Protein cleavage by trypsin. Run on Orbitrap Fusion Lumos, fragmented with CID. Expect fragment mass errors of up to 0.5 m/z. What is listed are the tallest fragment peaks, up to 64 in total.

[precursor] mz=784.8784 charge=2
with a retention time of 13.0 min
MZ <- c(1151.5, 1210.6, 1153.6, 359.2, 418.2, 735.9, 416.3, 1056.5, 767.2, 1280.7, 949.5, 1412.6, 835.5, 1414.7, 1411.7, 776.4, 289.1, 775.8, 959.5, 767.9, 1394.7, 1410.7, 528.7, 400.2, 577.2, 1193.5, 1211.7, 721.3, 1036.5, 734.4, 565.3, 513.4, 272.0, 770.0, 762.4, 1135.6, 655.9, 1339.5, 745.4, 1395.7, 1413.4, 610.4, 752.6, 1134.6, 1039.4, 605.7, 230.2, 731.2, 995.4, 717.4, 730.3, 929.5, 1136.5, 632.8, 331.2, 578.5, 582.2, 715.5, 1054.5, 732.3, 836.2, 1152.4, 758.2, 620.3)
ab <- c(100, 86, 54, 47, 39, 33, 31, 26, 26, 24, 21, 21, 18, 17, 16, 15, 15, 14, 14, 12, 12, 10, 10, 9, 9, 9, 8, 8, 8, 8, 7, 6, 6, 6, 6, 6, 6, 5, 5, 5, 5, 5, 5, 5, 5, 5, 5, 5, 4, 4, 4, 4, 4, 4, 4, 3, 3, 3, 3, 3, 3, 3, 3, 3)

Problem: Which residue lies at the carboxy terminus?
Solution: R (arginine).

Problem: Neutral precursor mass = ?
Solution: 1567.742 Da, calculated as (m/z − 1.00728) × 2.

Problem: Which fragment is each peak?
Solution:
- y2, 289.1
- a1, 331.2
- b1, 359.2
- y3-H2O, 400.2
- b2, 416.3
- y3, 418.2
- b3, 513.4
- y9^2, 528.7
- y10^2, 577.2
- b4, 610.4
- y5, 620.3
- y6-NH3, 717.4
- y6, 734.4
- prec-H2O^2, 775.8
- b6, 835.5
- b7, 949.5
- y8, 959.5
- b8, 1036.5
- y9-NH3, 1039.4
- y9, 1056.5
- b9-NH3, 1134.6
- y10-H2O, 1135.6
- b9, 1151.5
- b9 isotope, 1152.4
- y10, 1153.6
- y11-NH3, 1193.5
- y11, 1210.6
- y11 isotope, 1211.7
- b10, 1280.7
- b11, 1394.7
- b11 isotope, 1395.7

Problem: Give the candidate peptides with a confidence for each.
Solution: {"[TMT6plex]-EGPPPQNSDENR": "high"}

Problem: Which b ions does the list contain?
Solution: b1, b2, b3, b4, b6, b7, b8, b9, b10 and b11.

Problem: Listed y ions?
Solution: y2, y3, y5, y6, y8, y9, y10 and y11.

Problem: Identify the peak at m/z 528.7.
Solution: m/z 528.7 = y9^2; the last 9 residues (PPQNSDENR), charge 2+.